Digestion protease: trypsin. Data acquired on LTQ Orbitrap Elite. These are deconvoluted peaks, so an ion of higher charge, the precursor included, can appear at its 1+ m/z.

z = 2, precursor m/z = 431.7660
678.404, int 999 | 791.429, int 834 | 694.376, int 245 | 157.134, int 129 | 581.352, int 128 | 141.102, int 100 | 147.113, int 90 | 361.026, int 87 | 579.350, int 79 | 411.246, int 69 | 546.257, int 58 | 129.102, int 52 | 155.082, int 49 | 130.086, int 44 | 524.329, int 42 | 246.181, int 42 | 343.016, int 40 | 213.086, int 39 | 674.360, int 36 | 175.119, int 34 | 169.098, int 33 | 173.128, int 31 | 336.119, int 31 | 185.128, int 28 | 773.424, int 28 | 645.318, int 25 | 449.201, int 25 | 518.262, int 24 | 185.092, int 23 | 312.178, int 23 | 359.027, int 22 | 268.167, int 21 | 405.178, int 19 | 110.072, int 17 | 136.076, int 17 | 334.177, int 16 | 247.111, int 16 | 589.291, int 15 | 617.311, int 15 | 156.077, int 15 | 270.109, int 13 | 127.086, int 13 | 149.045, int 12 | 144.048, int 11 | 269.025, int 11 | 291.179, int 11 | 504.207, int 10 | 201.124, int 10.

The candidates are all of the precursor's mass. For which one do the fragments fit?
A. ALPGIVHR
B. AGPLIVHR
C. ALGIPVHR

The peptide is ALPGIVHR (A). Matched b and y ion counts: 8 for A, 4 for B and 5 for C.

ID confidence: 0.99
Peaks accounted for: 175.119 is y1; 312.178 is y2; 411.246 is y3; 524.329 is y4; 581.352 is y5; 291.179 is y5(2+); 678.404 is y6; 185.128 is b2; 157.134 is a2; 268.167 is internal-LPG; 110.072 is H immonium